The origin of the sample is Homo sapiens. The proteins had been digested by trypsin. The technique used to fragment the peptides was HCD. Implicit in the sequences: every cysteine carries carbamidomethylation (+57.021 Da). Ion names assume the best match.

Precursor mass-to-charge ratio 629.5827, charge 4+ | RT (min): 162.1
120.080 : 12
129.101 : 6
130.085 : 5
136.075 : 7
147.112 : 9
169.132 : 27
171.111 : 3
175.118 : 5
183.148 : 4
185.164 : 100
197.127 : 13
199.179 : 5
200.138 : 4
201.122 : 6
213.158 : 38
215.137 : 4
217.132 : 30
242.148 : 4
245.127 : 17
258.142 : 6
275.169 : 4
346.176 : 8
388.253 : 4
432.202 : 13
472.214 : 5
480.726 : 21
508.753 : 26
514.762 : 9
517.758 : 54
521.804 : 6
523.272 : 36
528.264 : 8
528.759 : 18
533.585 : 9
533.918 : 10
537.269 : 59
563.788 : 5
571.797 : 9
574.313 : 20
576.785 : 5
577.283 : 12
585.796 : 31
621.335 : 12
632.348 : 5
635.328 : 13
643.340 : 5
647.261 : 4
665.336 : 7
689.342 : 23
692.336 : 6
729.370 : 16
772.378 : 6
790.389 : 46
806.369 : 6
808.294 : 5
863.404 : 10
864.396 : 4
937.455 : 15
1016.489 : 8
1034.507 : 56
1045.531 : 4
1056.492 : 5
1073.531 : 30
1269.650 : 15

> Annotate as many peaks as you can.
Imm-F at 120.080 | y1-H2O at 129.101 | y1-NH3 at 130.085 | y1 at 147.112 | internal PV-CO at 169.132 | a2 at 185.164 | internal PV at 197.127 | b2 at 213.158 | internal PF-CO at 217.132 | internal IQ at 242.148 | internal PF at 245.127 | y2-NH3 at 258.142 | y2 at 275.169 | internal PFT at 346.176 | y3 at 388.253 | y9-H2O++ at 508.753 | y9++ at 517.758 | y5 at 574.313 | b12++ at 643.340 | internal PFTN[+0.9840]GE at 647.261 | y6 at 689.342 | internal PSQEHL at 692.336 | y7-H2O at 772.378 | y7 at 790.389 | y8 at 937.455 | y9-H2O at 1016.489 | y9 at 1034.507

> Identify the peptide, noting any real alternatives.
- VIPSQEHLNGPLPVPFTN[+0.9840]GEIQK [secure, 99%]

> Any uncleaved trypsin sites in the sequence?
No.

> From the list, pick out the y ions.
y1, y2, y3, y5, y6, y7, y8 and y9.